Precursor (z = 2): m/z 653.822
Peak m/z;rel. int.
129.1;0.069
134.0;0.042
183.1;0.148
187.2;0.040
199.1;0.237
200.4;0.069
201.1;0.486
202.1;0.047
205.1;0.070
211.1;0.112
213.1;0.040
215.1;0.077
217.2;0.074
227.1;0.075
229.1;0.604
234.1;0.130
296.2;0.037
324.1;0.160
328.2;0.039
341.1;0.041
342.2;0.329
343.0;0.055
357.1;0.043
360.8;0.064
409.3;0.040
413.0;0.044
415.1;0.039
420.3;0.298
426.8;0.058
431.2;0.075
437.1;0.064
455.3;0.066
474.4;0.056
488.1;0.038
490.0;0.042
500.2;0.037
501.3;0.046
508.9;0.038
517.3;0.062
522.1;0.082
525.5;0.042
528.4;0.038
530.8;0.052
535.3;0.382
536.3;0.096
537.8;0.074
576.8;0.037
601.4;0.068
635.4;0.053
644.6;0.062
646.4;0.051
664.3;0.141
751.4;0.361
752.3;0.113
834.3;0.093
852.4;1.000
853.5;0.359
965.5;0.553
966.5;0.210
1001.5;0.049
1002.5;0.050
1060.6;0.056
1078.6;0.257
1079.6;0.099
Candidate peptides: {"EVIITSEDGESK": "99%"}
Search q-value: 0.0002; Protein: DNA-directed RNA polymerase subunit beta' (rpoC, B8I5N3); Position in protein: 968-979; Neutral mass: 1305.629 Da
Ion assignments: 234.1 -> y2, 420.3 -> y4, 535.3 -> y5, 664.3 -> y6, 751.4 -> y7, 852.4 -> y8, 426.8 -> y8++, 965.5 -> y9, 1078.6 -> y10, 229.1 -> b2, 342.2 -> b3, 455.3 -> b4, 129.1 -> y1-H2O, 217.2 -> y2-NH3, 517.3 -> y5-H2O, 646.4 -> y6-H2O, 834.3 -> y8-H2O, 1060.6 -> y10-H2O, 211.1 -> b2-H2O, 201.1 -> a2, 528.4 -> a5, 536.3 -> y5 iso1, 752.3 -> y7 iso1, 853.5 -> y8 iso1, 966.5 -> y9 iso1, 1079.6 -> y10 iso1

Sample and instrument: Sample details: organism: Ruminiclostridium cellulolyticum + Desulfovibrio vulgaris + Methanospirillum hungatei + Methanosaeta concilii; strain: H10 + Hildenborough + JF-1 + GP6; material: cells (quad-culture cell pellet); medium: modified VM medium with 10 g/L cellulose. The proteins were cleaved with trypsin. Instrument and fragmentation method: LTQ Orbitrap Elite, HCD. MS2 resolution: low (0.5 m/z tolerance).